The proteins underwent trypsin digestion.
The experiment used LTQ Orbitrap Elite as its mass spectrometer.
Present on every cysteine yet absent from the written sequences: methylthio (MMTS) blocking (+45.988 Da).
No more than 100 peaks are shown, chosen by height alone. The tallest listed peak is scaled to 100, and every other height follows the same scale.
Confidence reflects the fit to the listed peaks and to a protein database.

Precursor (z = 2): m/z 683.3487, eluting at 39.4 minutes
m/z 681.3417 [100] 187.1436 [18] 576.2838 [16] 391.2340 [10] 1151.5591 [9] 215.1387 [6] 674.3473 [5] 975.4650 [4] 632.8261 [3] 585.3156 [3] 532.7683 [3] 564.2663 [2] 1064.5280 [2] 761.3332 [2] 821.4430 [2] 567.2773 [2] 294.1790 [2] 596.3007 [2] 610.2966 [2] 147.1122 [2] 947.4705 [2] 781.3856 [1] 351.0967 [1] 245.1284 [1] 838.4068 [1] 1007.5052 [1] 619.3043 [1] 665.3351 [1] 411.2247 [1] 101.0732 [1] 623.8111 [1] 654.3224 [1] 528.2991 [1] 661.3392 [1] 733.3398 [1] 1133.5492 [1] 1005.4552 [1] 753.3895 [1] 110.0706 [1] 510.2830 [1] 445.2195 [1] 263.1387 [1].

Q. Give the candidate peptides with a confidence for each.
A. TLSGGEHVGHPFK, near certain

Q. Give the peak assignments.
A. 147.1122: y1, 294.1790: y2, 391.2340: y3, 585.3156: y5, 821.4430: y7, 411.2247: y7++, 1007.5052: y9, 1064.5280: y10, 532.7683: y10++, 1151.5591: y11, 576.2838: y11++, 632.8261: y12++, 215.1387: b2, 781.3856: b8, 838.4068: b9, 975.4650: b10, 610.2966: b12++, 510.2830: y4-H2O, 1133.5492: y11-H2O, 567.2773: y11-H2O++, 187.1436: a2, 753.3895: a8, 947.4705: a10, 674.3473: parent-H2O++, 245.1284: internal-PF, 110.0706: immonium H

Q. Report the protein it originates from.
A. Sushi domain-containing protein (HPBE_LOCUS13571, A0A183FY74), residues 121 to 133.